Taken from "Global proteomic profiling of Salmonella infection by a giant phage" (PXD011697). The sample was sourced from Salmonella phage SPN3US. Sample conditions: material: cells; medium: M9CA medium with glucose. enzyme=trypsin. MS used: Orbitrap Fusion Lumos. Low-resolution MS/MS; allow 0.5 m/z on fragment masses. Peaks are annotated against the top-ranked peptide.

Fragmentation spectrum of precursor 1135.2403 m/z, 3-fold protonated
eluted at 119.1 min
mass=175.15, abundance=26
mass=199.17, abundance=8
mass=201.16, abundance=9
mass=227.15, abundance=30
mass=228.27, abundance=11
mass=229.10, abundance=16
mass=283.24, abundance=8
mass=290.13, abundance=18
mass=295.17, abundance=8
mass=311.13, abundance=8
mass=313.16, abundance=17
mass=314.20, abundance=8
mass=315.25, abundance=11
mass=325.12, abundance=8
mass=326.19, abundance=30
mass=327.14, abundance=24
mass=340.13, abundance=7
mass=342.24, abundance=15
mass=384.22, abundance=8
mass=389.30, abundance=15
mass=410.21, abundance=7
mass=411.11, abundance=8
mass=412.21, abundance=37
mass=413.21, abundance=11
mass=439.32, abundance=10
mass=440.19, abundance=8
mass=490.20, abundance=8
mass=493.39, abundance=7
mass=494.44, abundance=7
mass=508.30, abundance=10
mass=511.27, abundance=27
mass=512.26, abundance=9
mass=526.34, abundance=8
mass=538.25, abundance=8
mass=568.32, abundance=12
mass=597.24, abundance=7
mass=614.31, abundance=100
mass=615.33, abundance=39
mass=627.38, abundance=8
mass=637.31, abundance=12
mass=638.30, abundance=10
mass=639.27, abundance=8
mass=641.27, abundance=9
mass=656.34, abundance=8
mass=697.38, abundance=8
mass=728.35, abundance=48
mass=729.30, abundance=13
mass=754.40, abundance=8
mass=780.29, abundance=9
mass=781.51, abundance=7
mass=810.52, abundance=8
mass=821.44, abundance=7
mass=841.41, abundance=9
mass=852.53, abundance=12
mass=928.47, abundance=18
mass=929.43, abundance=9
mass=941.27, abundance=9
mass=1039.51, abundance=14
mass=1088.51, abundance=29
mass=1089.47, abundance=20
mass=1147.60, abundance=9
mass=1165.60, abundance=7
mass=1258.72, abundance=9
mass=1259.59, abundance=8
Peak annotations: 175.15 y1, 290.13 y2, 389.30 y3, 614.31 y5, 728.35 y6, 841.41 y7, 928.47 y8, 1088.51 y9, 1258.72 y11, 508.30 b5, 1165.60 b11, 697.38 b13^2, 597.24 y5-NH3, 490.20 b5-H2O, 637.31 b6-H2O, 821.44 b8-H2O, 1147.60 b11-H2O, 627.38 a6, 615.33 y5+i, 729.30 y6+i, 929.43 y8+i, 1089.47 y9+i, 1259.59 y11+i
Best candidate: GTSVYFPSQVVPMLPEVLSNGLC(+57.02)SLNPQVDR
Certainty: fairly confident, 90%
Modified residues: carbamidomethylation on C23
Molecular formula: C150H239N39O47S2
Calculated monoisotopic mass: 3402.6952 Da
Precursor mass error: +1.1 ppm
Explained intensity: 47%
Backbone bonds with an ion: 12 of 30
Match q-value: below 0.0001
Stretches of unproven order: G1-Y5, F6-V11, P12-M13, L14-N20, G21-L22, P27-Q28